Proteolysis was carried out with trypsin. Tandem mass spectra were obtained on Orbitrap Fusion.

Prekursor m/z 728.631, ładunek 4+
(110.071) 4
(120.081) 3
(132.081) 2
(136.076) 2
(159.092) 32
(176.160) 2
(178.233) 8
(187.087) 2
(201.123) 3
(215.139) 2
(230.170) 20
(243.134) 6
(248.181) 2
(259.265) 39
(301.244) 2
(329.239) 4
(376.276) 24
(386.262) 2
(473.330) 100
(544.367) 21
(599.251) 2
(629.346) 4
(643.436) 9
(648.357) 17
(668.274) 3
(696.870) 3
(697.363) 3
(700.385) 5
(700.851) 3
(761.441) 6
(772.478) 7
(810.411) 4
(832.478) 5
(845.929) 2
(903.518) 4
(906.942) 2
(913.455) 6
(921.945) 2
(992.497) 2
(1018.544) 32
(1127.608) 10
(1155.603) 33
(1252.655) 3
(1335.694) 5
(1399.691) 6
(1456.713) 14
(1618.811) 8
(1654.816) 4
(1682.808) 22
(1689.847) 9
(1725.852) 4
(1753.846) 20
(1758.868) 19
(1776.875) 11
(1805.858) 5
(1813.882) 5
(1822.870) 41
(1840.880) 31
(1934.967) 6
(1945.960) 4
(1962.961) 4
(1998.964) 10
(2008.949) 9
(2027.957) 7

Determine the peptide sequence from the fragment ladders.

The precursor at m/z 728.631 with charge 4+ has a neutral mass of 2910.495 Da.

Reading from the C-terminal end, the y series starts at water plus a proton (19.018):
y1 376.276: +357.258 = K(+229.16)
y2 473.330: +97.054 = P
y3 544.367: +71.037 = A
y4 643.436: +99.069 = V
y5 772.478: +129.042 = E
Remainder from the last y ion to MH+: 2139.02 = residues left unassigned

b ladder, read from the N-terminal end, beginning with a proton (1.007):
b1 329.239: +328.232 = V with the terminal +229.16
b2 386.262: +57.023 = G
b4 648.357: +262.095 = maybe D + F, or M + M; order not shown
b5 761.441: +113.084 = L/I
b6 832.478: +71.037 = A
b7 903.518: +71.040 = A
b8 1018.544: +115.026 = D
b9 1155.603: +137.059 = H
b10 1252.655: +97.052 = P
b11 1399.691: +147.036 = M(+15.99)
b12 1456.713: +57.022 = G
b14 1682.808: +226.095 = maybe E + P; order not shown
b15 1753.846: +71.038 = A
b16 1840.880: +87.034 = S

b 1840.880 plus y 772.478 differs from the neutral mass plus two protons by 299.15 = maybe L/I + W; order not shown

Together the steps give [+229.1629]-VG[262.095]LAADHPM[+15.9949]G[226.095]AS[299.15]EVAPK[+229.1629], with each open stretch written as its mass. Leu and Ile weigh the same, so both are written L.

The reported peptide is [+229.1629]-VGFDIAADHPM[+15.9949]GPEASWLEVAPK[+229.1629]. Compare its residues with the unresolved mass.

262.095 = FD (calculated 262.095)
226.095 = PE (calculated 226.095)
299.15 = WL (calculated 299.163)
Its calculated mass is 2910.499 Da, and the precursor gives 2910.495.

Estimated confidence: 0.99
Annotated peaks: 376.276 y1, 473.330 y2, 544.367 y3, 643.436 y4, 772.478 y5, 329.239 b1, 386.262 b2, 648.357 b4, 761.441 b5, 832.478 b6, 903.518 b7, 1018.544 b8, 1155.603 b9, 1252.655 b10, 1399.691 b11, 1456.713 b12, 1682.808 b14, 1753.846 b15, 1840.880 b16, 1335.694 b11-CH4SO, 1618.811 b14-CH4SO, 1689.847 b15-CH4SO, 1776.875 b16-CH4SO, 1822.870 b16-H2O, 1962.961 b17-CH4SO, 2008.949 b17-H2O, 301.244 a1, 1127.608 a9, 1654.816 a14, 1725.852 a15, 215.139 LE-CO internal, 243.134 LE internal, 599.251 PM[+15.9949]GPEA internal, 110.071 immonium H, 120.081 immonium F, 159.092 immonium W, 230.170 cleaved tag